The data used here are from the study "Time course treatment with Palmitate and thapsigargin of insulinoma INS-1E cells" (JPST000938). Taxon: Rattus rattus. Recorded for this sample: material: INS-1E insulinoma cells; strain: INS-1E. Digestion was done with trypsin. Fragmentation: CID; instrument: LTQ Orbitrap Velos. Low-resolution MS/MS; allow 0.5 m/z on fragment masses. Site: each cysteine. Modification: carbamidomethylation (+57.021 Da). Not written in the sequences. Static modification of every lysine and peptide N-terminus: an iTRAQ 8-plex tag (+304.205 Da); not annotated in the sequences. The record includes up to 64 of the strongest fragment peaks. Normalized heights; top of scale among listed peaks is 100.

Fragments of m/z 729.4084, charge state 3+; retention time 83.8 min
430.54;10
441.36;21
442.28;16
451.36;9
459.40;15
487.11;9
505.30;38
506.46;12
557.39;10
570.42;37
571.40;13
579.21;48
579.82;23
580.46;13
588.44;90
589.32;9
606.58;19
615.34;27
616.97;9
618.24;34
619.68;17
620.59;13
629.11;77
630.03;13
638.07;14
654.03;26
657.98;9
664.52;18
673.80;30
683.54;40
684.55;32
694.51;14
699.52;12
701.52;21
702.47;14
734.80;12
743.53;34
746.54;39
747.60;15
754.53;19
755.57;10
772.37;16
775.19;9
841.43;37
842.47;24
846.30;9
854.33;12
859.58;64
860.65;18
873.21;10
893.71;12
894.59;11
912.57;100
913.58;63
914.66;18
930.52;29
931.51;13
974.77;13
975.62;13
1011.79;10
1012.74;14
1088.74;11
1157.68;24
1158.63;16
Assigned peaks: nothing assigned
Best match: none found
Observed mass: 2185.203 Da